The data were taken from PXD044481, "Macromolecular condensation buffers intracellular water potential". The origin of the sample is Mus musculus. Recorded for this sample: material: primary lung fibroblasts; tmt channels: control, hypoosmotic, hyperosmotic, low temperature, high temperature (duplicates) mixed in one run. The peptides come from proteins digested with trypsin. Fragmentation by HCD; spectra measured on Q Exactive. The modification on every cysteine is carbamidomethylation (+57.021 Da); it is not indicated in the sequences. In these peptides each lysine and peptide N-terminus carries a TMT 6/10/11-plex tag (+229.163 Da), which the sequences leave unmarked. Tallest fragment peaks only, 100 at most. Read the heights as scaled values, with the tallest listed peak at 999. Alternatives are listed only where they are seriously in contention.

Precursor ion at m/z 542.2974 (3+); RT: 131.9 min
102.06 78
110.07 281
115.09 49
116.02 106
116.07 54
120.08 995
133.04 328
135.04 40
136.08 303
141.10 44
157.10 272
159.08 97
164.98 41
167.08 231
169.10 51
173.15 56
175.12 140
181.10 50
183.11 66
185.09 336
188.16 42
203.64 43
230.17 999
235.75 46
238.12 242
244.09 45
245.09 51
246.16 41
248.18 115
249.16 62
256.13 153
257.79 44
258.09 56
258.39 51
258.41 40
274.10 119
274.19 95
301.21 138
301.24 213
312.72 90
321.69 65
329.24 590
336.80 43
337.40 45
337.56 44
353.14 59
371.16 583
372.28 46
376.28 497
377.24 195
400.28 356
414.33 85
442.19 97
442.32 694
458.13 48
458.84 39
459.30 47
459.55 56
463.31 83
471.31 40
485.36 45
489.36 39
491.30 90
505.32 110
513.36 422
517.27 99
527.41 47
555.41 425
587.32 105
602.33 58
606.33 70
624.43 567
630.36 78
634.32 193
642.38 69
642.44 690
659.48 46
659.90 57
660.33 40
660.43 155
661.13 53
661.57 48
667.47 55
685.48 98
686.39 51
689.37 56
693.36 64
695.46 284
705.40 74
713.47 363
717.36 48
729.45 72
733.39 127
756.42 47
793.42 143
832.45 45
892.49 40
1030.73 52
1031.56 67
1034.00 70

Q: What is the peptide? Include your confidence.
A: FPCVVYINEVR
Estimated confidence: confident

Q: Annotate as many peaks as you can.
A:
102.06: imm. E
120.08: imm. F
133.04: imm. C(cam)
136.08: imm. Y
175.12: y_1
230.17: intact tag
274.19: y_2
377.24: b_1
517.27: y_4
606.33: a_3
630.36: y_5
634.32: b_3
705.40: a_4
733.39: b_4
793.42: y_6
832.45: b_5
892.49: y_7

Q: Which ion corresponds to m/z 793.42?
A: The peak at m/z 793.42 is assigned to y_6, which represents the last 6 residues (YINEVR), charge 1+.

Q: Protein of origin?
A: Protein virilizer homolog (Virma, A2AIV2), residues 31 to 41.

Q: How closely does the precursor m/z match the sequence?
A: That is an error of +3.6 ppm, since the calculated m/z is 542.2955.

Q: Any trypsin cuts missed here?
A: No, none.